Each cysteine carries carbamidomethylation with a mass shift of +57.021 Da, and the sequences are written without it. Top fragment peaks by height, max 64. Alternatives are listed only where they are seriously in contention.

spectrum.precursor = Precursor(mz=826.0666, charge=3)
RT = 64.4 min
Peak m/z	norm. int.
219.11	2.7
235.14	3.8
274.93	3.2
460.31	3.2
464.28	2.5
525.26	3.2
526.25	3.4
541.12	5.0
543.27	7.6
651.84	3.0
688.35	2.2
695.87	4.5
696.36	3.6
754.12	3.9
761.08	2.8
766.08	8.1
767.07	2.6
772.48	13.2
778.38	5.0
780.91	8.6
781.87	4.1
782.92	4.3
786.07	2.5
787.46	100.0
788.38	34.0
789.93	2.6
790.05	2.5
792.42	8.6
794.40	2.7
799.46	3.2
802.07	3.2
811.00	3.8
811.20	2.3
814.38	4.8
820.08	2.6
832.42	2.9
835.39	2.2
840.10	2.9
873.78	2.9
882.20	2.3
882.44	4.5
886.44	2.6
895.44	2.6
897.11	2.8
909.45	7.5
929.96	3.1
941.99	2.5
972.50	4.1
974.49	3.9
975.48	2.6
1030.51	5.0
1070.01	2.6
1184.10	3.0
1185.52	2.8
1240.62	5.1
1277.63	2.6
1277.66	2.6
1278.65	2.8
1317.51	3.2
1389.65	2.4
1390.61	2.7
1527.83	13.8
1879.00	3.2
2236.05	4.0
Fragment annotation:
1185.52 → y10
974.49 → b9
235.14 → a2
Ranked matches:
  YVVIDNGNVIGFTDTYQEATEK | 0.60
  another sequence or form | 0.40
Observed mass: 2475.178 Da

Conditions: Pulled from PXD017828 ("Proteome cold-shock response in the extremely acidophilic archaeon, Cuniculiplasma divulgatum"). Sample source (organism): Cuniculiplasma divulgatum. The sample: strain: S5 (JCM 30642T); material: cells; medium: modified DSMZ medium 88. The peptides come from proteins digested with trypsin.